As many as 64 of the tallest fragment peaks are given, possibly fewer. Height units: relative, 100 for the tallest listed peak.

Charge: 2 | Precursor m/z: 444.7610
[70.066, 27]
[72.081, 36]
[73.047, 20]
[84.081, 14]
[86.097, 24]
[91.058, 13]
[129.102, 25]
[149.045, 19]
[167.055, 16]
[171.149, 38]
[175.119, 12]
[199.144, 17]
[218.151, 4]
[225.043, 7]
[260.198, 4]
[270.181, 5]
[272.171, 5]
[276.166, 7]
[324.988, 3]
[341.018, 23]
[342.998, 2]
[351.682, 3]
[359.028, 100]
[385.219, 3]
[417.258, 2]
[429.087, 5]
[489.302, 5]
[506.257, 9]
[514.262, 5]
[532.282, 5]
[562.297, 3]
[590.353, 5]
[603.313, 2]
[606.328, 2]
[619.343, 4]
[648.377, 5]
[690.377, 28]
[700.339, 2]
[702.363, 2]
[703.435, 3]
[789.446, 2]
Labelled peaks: immonium V at 72.081; immonium L/I at 86.097; a2 at 171.149; y1 at 175.119; b2 at 199.144; b3 at 270.181; y2 at 276.166; y4 at 506.257; y5 at 619.343; y6 at 690.377; y7 at 789.446
Top candidate: VVAITETR
Probability: 99%
Lower-ranked matches: none found
Theoretical neutral mass: 887.5076 Da
Error: -0.2 ppm
Bonds covered: 6 of 7
Species: Mus musculus
Precursor neutral mass: 887.507 Da

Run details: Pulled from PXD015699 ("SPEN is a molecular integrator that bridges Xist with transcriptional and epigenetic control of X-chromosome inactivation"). The sample was sourced from Mus musculus. Nuclear extracts from 50 million cells, sonication and Benzonase digestion, overnight GFP-trap magnetic agarose immunoprecipitation, five washes. Conditions of this sample: material: nuclear extract; extract: GFP-trap immunoprecipitate. For digestion, trypsin was used. Acquisition: HCD on Q Exactive HF-X.